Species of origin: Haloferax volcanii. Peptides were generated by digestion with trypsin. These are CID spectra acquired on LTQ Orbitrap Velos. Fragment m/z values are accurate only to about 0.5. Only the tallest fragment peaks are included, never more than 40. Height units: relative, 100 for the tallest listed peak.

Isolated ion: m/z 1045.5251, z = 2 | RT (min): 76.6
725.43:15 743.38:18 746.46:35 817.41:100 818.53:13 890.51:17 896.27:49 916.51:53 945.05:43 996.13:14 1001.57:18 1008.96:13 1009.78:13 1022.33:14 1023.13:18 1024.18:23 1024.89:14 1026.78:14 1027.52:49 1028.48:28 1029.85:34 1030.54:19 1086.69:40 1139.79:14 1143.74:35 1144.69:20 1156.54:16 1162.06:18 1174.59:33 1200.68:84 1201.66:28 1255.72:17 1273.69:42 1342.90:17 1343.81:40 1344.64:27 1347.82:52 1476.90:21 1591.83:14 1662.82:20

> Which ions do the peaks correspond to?
- 817.41: y7
- 1200.68: y12
- 916.51: y8
- 1347.82: y13
- 1273.69: b14
- 1086.69: y10
- 1143.74: y11
- 746.46: y6
- 1174.59: b13
- 1201.66: y12 iso1
- 1476.90: y14
- 1662.82: y16
- 1144.69: y11 iso1
- 743.38: b8
- 1255.72: b14-H2O
- 890.51: b9
- 1156.54: b13-H2O
- 725.43: b8-H2O
- 1591.83: y15
- 818.53: y7 iso1

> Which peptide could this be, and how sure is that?
AGDLAADEFGGGLVATDLLER, 99%

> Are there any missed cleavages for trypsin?
None.